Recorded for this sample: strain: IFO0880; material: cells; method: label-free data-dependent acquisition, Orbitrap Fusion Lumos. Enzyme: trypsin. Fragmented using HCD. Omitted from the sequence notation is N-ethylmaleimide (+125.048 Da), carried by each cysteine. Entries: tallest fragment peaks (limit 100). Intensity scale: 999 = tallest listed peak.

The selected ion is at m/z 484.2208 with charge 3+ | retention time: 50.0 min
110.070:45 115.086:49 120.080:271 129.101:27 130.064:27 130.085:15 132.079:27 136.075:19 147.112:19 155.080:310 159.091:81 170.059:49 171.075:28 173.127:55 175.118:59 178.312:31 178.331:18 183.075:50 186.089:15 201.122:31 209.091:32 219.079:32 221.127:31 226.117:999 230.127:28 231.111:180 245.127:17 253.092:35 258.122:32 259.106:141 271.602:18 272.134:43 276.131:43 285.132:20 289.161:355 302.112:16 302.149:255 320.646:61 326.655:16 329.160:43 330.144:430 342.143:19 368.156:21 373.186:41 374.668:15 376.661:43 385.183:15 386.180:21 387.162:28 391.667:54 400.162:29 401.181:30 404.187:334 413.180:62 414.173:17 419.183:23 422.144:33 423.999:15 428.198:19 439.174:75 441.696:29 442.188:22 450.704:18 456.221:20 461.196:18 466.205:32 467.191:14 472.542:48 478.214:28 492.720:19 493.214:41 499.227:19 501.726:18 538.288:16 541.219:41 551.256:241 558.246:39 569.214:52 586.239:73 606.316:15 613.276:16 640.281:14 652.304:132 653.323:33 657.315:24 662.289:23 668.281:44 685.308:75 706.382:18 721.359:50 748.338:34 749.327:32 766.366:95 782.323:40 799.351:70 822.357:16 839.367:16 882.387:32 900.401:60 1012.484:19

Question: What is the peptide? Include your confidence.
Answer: {"WDHFVNTFDNR": "99%"}

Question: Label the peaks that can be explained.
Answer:
mz,ion
110.07,Imm-H
120.08,Imm-F
159.09,Imm-W
175.12,y1+
272.13,y2-NH3+
276.13,y4++
289.16,y2+
302.11,b2+
326.66,y5++
374.67,y6-H2O++
386.18,y3-H2O+
387.16,y3-NH3+
391.67,b6-NH3++
400.16,int DHF
404.19,y3+
439.17,b3+
441.70,b7-H2O++
442.19,b7-NH3++
450.70,b7++
478.21,precursor-H2O+++
499.23,int DHFV
551.26,y4+
558.25,a4+
586.24,b4+
652.30,y5+
657.32,a5+
685.31,b5+
748.34,y6-H2O+
749.33,y6-NH3+
782.32,b6-NH3+
799.35,b6+
882.39,b7-H2O+
900.40,b7+
1012.48,y8+

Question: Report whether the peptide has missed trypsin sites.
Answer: None present.

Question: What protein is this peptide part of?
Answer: Dynein heavy chain, cytoplasmic (RHTO0S_02e10990g, A0A061AHT9, Rhodotorula toruloides), residues 854 to 864; the same sequence is also encoded elsewhere (other genes: 1).

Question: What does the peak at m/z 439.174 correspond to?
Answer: Ion b3+ is the peak at m/z 439.174: the first 3 residues (WDH), charge 1+.